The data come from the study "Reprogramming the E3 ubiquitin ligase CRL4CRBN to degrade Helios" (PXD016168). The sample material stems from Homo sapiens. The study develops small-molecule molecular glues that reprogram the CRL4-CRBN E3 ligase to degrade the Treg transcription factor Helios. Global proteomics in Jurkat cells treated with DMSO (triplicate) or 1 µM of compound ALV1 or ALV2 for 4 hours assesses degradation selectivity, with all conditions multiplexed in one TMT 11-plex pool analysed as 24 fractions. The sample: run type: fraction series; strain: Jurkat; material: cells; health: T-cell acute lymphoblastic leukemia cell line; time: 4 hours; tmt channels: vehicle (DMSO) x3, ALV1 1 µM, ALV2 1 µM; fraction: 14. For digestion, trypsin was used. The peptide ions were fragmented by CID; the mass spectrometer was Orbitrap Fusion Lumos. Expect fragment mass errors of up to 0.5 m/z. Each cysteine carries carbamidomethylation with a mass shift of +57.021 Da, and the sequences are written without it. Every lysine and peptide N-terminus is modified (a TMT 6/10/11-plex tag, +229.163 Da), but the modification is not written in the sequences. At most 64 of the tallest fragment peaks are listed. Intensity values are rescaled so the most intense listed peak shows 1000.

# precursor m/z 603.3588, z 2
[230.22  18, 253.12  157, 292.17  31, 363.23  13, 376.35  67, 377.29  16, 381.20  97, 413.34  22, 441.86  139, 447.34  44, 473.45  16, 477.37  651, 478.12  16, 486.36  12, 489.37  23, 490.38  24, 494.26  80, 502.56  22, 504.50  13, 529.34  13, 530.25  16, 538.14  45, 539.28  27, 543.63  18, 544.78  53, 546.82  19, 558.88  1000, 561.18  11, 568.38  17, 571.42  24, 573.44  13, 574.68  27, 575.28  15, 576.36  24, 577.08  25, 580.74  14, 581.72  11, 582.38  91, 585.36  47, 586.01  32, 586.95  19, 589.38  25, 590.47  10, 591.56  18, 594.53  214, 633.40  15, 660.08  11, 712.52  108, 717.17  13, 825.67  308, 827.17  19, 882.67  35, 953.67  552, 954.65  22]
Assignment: QQLLIGAYA - 0.99
Molecular formula: C53[13C]4H93N12[15N]O15 | Theoretical neutral mass: 1204.7019 Da | Cleavages seen: 4 of 8 | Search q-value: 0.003 | Protein match: T-complex protein 1 subunit eta (CCT7, Q99832) | Protein positions: 431-439 | Taxon: Homo sapiens | Stretches of unproven order: Q1-L4, Y8-A9
Ions assigned:
ion	m/z
y2	253.12
y4	381.20
y5	494.26
a3	571.42
b3-NH3	582.38
y6-H2O	589.38
y6-H2O isotope	590.47
precursor-H2O++	594.53
b4	712.52
b5	825.67
b6	882.67
b7	953.67
b7 isotope	954.65